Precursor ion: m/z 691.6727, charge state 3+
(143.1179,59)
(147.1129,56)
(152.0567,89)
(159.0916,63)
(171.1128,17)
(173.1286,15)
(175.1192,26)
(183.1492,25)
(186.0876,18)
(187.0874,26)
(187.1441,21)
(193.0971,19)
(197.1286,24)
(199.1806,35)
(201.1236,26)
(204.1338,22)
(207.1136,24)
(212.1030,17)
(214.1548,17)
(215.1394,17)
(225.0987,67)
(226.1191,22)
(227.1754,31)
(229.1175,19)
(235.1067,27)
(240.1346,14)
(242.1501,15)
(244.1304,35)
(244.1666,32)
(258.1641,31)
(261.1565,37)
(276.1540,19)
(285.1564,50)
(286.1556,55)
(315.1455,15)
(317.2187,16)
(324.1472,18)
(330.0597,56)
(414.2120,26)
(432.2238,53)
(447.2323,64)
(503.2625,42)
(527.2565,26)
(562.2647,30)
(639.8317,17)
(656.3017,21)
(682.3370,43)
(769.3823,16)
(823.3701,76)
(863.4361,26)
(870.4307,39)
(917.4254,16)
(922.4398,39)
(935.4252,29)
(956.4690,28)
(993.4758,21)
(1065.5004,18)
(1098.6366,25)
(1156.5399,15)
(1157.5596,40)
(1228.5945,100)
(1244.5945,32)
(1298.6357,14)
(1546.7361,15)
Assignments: 147.11 y1 | 159.09 W immonium | 258.16 a2 | 276.15 y2 | 286.16 b2 | 414.21 b3 | 527.26 y4 | 656.30 y5 | 769.38 y6 | 870.43 y7 | 1228.59 y10 | 1546.74 b14
Proposed sequence: VWQLGSSSPNFTLEGH[Carbamidomethyl]EK - moderate

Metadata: Taxon: Mus musculus. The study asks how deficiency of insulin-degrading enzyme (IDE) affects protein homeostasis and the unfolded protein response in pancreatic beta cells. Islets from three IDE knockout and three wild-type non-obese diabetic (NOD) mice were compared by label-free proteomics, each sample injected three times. Recorded for this sample: strain: NOD; material: pancreatic islets. Cleaved with trypsin. Acquired on timsTOF. Fragment m/z values are singly charged equivalents where a charge could be assigned, and as recorded otherwise.